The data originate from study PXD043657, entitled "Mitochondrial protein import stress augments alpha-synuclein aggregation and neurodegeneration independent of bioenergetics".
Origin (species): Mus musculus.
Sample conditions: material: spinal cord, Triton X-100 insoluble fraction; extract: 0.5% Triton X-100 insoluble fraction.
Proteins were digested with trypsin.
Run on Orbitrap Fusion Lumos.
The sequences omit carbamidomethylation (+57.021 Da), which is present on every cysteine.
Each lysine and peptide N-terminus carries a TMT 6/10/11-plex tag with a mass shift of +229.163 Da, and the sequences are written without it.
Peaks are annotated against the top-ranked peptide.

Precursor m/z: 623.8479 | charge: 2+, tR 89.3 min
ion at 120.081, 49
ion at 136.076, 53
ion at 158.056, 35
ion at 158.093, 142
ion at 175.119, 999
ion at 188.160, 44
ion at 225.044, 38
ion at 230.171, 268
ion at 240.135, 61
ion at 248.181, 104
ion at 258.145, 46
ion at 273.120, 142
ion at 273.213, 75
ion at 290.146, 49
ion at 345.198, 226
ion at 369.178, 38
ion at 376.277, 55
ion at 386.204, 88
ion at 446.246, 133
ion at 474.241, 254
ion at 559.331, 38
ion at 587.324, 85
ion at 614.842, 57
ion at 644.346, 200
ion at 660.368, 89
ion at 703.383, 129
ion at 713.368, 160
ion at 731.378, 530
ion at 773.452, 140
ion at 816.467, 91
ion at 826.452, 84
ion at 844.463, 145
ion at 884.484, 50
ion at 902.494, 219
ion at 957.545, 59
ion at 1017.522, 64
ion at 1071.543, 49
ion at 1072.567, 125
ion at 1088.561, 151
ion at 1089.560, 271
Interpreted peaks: 175.119 is y1, 290.146 is y2, 660.368 is y6, 773.452 is y7, 902.494 is y8, 345.198 is b1, 474.241 is b2, 587.324 is b3, 644.346 is b4, 731.378 is b5, 844.463 is b6, 957.545 is b7, 1072.567 is b8, 158.093 is y1-NH3, 273.120 is y2-NH3, 386.204 is y3-NH3, 884.484 is y8-H2O, 713.368 is b5-H2O, 826.452 is b6-H2O, 446.246 is a2, 559.331 is a3, 703.383 is a5, 816.467 is a6, 614.842 is prec-H2O++, 240.135 is int. LGS-H2O, 258.145 is int. LGS, 230.171 is tag ion
Top hit: N[Deamidated]ELGSILDR (99%)
Modifications: deamidation on N1 | Elemental formula: C50[13C]4H92N13[15N]O19 | Calculated monoisotopic mass: 1245.6768 Da | Bonds covered: 8 of 8 | Observed mass: 1245.681 Da